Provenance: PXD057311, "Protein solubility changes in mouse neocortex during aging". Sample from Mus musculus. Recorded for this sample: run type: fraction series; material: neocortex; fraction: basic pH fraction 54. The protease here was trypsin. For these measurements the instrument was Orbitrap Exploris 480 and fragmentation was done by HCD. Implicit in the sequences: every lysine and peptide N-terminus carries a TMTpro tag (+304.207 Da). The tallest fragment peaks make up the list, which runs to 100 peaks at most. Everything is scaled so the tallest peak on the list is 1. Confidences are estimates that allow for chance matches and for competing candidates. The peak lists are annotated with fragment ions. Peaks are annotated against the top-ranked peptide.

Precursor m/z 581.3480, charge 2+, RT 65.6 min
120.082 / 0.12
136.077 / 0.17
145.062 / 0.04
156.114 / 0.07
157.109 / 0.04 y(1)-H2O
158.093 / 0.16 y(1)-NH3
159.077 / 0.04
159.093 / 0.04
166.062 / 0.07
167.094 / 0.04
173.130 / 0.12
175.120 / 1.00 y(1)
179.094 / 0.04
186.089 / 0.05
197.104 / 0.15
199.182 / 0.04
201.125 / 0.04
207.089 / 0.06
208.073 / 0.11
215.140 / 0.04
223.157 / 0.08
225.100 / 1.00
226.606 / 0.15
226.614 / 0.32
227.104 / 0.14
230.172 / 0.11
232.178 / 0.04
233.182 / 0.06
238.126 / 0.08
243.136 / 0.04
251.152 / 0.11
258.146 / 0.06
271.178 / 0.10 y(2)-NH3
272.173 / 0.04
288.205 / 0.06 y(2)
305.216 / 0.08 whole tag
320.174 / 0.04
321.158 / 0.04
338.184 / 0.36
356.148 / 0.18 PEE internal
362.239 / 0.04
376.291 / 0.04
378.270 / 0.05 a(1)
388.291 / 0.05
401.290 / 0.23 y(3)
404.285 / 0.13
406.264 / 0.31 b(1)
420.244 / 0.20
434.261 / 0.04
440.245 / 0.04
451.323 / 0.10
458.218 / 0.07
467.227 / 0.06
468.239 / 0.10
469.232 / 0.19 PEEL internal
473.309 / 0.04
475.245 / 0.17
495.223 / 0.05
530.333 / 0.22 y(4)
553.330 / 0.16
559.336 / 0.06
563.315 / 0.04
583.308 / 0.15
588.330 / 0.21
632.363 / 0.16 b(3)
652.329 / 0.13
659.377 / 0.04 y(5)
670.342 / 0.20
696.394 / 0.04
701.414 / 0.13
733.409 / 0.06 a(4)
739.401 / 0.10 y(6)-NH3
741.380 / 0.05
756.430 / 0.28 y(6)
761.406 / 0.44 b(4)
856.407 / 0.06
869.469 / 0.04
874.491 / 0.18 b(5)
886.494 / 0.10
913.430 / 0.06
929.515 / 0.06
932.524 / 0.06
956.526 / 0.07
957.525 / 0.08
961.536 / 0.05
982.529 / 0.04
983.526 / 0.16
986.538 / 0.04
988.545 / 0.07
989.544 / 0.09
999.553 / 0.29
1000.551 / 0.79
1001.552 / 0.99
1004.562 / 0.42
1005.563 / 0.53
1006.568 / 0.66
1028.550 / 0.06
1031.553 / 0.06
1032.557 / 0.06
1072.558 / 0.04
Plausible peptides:
1. TPEELLR - 99%
Modified residues: only the fixed ones; Formula: C45[13C]7H89N11[15N]2O16; Calculated mass: 1160.6726 Da; Matched intensity: 26%; Bond coverage: 6 of 6; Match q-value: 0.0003
Further peaks fit a co-eluting peptide: DYSADGQLLHYR (3+, m/z 581.31): 338.184 [y(2)], 475.245 [y(3)], 583.308 [b(2)], 588.330 [y(4)], 670.342 [b(3)], 701.414 [y(5)], 741.380 [b(4)], 856.407 [b(5)], 886.494 [y(7)], 913.430 [b(6)], 1072.558 [y(9)]